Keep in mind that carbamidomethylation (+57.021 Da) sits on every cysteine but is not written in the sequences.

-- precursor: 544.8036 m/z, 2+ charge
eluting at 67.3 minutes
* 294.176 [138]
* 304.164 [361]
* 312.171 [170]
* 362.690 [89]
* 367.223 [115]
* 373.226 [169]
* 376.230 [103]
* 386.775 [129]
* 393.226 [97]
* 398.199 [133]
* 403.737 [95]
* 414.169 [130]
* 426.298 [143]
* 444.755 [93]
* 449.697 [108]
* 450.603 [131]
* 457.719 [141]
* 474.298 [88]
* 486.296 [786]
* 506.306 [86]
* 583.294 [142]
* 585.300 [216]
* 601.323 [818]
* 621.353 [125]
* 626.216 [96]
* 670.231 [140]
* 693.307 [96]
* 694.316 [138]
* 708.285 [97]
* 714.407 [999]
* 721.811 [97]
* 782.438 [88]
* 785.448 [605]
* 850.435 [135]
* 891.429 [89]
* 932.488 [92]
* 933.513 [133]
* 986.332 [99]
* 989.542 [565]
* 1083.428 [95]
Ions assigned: y3 +PTR 373.226; y4 +L 486.296; y5 +D 601.323; y6 +L 714.407; y7 +A 785.448; y7²⁺ 393.226; y9 +GF 989.542; b3 +VGF 304.164; b6-H2O 585.300
Best match: VGFALDLPTR (very high)
Elemental formula: C50H81N13O14
Monoisotopic mass: 1087.6026 Da
Share of listed intensity explained: 57%
Taxon: Bos taurus
Order not shown by the fragments: G2-F3, P8-R10

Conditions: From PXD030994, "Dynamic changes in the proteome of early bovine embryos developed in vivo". This one is from Bos taurus. Conditions of this sample: strain: Holstein (donor dams); material: pooled embryos; setting: developed in vivo; time: blastocyst. Digestion enzyme: trypsin. MS used: timsTOF Pro.